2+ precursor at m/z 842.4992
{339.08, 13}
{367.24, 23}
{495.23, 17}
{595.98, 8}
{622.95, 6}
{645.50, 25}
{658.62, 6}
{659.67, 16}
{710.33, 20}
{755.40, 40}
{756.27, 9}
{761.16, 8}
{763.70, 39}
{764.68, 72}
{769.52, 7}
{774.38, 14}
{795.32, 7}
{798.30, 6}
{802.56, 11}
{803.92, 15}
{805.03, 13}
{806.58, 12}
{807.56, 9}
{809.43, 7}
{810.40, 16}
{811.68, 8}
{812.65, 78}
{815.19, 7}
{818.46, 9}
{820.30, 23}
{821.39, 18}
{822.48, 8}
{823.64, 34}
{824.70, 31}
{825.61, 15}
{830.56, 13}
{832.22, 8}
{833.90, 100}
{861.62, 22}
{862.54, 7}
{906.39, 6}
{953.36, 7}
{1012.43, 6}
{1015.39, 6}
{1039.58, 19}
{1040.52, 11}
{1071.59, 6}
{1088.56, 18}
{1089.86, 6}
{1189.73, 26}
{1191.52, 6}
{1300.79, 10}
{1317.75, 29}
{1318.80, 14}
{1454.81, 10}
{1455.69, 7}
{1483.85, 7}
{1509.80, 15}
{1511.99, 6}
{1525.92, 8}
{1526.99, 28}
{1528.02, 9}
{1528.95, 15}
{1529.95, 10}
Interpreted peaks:
m/z 339.08: a1
m/z 367.24: b1
m/z 495.23: b2
m/z 645.50: y3
m/z 659.67: y9(2+)
m/z 710.33: b4
m/z 755.40: b9(2+)
m/z 774.38: y4
m/z 806.58: b5-NH3
m/z 823.64: b5
m/z 833.90: parent-H2O(2+)
m/z 861.62: y5
m/z 862.54: y5 iso1
m/z 1039.58: b7
m/z 1040.52: b7 iso1
m/z 1071.59: y7-NH3
m/z 1088.56: y7
m/z 1189.73: y8
m/z 1300.79: y9-NH3
m/z 1317.75: y9
m/z 1318.80: y9 iso1
m/z 1509.80: b9
What it could be:
- [TMT6plex]-HQTNISELK[TMT6plex]R	near certain, 99%
Monoisotopic mass: 1682.9833 Da | Share of listed intensity explained: 45% | Source protein: Band 4.1-like protein 3 (EPB41L3, Q9Y2J2) | Protein positions: 731-740 | Precursor neutral mass: 1682.984 Da

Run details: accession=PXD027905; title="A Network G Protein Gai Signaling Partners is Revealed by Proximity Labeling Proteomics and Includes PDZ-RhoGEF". Sample source (organism): Homo sapiens. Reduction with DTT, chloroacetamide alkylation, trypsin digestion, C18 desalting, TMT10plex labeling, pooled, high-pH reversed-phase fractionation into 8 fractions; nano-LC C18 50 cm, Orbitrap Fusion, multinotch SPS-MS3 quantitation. Enzyme: trypsin. Instrument and fragmentation method: Orbitrap Fusion, CID. Low-resolution MS/MS; allow 0.5 m/z on fragment masses.